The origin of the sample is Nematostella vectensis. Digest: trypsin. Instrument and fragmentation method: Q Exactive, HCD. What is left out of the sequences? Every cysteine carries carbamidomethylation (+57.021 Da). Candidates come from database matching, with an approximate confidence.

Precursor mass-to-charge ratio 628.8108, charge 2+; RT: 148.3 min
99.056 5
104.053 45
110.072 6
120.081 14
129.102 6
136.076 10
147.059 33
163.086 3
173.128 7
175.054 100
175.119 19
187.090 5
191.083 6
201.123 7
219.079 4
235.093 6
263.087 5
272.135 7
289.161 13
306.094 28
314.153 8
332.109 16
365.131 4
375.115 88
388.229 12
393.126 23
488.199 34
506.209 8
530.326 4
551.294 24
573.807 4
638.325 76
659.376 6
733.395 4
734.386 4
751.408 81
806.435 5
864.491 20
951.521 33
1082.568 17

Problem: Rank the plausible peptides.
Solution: [+43.0058]-MMSLLSYVNR
Match confidence: 90%

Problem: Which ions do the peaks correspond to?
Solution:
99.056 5 unknown
104.053 45 imm. M
110.072 6 unknown
120.081 14 unknown
129.102 6 unknown
136.076 10 imm. Y
147.059 33 a1
163.086 3 unknown
173.128 7 internal SL-CO
175.054 100 b1
175.119 19 y1
187.090 5 unknown
191.083 6 internal MS-CO
201.123 7 internal SL
219.079 4 internal MS
235.093 6 unknown
263.087 5 unknown
272.135 7 y2-NH3
289.161 13 y2
306.094 28 b2
314.153 8 unknown
332.109 16 unknown
365.131 4 a3
375.115 88 b3-H2O
388.229 12 y3
393.126 23 b3
488.199 34 b4-H2O
506.209 8 b4
530.326 4 unknown
551.294 24 y4
573.807 4 unknown
638.325 76 y5
659.376 6 unknown
733.395 4 y6-H2O
734.386 4 y6-NH3
751.408 81 y6
806.435 5 unknown
864.491 20 y7
951.521 33 y8
1082.568 17 y9

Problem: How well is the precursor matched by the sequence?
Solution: The m/z should be 628.8099 in theory, so the error is +1.4 ppm.